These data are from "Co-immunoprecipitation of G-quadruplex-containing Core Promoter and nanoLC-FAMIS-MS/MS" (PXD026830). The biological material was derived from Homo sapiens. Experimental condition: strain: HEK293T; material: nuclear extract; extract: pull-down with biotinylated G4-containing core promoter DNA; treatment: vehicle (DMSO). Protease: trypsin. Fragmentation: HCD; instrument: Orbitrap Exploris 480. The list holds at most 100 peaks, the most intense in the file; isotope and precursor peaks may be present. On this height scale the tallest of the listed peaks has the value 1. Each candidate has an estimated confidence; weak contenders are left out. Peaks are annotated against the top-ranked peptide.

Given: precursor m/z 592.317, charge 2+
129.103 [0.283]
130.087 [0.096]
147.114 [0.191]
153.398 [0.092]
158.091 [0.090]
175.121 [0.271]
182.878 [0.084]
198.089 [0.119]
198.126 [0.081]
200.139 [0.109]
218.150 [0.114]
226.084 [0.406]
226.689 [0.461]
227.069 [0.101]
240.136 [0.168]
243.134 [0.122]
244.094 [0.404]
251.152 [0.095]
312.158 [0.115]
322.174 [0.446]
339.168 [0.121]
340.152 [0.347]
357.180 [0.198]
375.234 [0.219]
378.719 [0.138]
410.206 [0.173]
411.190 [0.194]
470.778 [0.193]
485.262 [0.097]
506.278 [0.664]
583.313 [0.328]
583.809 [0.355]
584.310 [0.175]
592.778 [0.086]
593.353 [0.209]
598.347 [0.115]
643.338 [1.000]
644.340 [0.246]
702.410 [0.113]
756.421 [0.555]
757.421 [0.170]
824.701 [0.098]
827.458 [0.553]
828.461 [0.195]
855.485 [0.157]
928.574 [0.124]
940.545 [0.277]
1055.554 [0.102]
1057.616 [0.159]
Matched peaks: 158.091 y1-NH3+ | 175.121 y1+ | 226.084 b2-H2O+ | 227.069 b2-NH3+ | 244.094 b2+ | 251.152 int. LH | 322.174 y5++ | 339.168 b3-H2O+ | 340.152 b3-NH3+ | 357.180 b3+ | 375.234 y3+ | 378.719 y6++ | 410.206 b4-H2O+ | 411.190 b4-NH3+ | 470.778 y8++ | 506.278 y4+ | 583.313 p-H2O++ | 583.809 p-NH3++ | 584.310 p-NH3++ isotope | 643.338 y5+ | 644.340 y5+ isotope | 756.421 y6+ | 757.421 y6+ isotope | 827.458 y7+ | 828.461 y7+ isotope | 940.545 y8+ | 1055.554 y9+
Call: QDLALHMSLR (confidence 99%)
Modified residues: none
Molecular formula: C50H86N16O15S
Calculated mass: 1182.6179 Da
Explained intensity: 72%
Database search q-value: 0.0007
Organism: Homo sapiens
Measured neutral mass: 1182.619 Da
Termini: one end was not made by the enzyme
Order not shown by the fragments: S8-L9